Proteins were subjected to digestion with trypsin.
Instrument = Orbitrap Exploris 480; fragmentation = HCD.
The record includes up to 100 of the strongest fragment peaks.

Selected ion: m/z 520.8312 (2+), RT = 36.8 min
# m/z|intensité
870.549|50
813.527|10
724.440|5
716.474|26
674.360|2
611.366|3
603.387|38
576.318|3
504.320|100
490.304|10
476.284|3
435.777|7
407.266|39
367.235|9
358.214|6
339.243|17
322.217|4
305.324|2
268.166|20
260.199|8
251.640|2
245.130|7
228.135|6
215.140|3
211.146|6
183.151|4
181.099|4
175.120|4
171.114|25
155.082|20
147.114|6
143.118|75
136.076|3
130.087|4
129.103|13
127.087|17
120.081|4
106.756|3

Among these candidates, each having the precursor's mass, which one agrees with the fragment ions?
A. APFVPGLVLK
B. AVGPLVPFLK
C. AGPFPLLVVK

It's B: AVGPLVPFLK.

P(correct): 0.99
Matched peaks:
mz,ion
120.08,imm F
127.09,internal-GP-CO
129.10,y1-H2O
130.09,y1-NH3
143.12,a2
147.11,y1
155.08,internal-GP
171.11,b2
183.15,internal-PL-CO
211.15,internal-PL
228.14,b3
245.13,internal-PF
260.20,y2
268.17,internal-GPL
358.21,internal-PFL
367.24,internal-VGPL
407.27,y3
435.78,y8^2
504.32,y4
603.39,y5
716.47,y6
813.53,y7
870.55,y8